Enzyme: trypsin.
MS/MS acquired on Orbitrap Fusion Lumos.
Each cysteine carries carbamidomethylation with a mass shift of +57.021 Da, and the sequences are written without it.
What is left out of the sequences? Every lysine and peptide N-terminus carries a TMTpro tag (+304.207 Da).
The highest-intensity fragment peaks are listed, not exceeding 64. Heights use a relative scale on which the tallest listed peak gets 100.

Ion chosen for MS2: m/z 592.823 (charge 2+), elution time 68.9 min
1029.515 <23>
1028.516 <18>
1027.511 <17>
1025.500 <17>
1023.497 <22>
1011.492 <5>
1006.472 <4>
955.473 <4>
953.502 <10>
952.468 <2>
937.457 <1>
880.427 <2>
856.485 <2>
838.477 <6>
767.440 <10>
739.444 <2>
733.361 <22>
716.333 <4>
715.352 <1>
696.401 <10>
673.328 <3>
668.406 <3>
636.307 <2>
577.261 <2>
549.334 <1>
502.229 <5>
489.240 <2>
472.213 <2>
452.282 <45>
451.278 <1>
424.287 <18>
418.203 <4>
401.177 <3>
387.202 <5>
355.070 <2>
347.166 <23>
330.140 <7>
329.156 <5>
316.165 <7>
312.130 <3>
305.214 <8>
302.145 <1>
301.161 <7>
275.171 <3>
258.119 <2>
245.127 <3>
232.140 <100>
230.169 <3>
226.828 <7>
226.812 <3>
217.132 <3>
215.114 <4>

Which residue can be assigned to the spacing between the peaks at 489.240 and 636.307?
The spacing comes out at 147.067. That corresponds to phenylalanine (F), residue mass 147.068.

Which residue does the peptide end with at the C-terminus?
That is arginine (R).

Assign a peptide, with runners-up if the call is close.
FPFAAN[Deamidated]GR
Est. probability: 99%
Lower-ranked matches: none

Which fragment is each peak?
215.11 (y2-NH3+) | 217.13 (PF-CO internal) | 232.14 (y2+) | 245.13 (PF internal) | 305.21 (tag ion) | 316.17 (PFA internal) | 329.16 (y3-H2O+) | 330.14 (y3-NH3+) | 347.17 (y3+) | 387.20 (PFAA internal) | 401.18 (y4-NH3+) | 418.20 (y4+) | 424.29 (a1+) | 452.28 (b1+) | 472.21 (y5-NH3+) | 489.24 (y5+) | 502.23 (PFAAN[Deamidated] internal) | 549.33 (b2+) | 636.31 (y6+) | 668.41 (a3+) | 696.40 (b3+) | 716.33 (y7-NH3+) | 733.36 (y7+) | 739.44 (a4+) | 767.44 (b4+) | 838.48 (b5+) | 953.50 (b6+)

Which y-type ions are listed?
y2, y3, y4, y5, y6 and y7.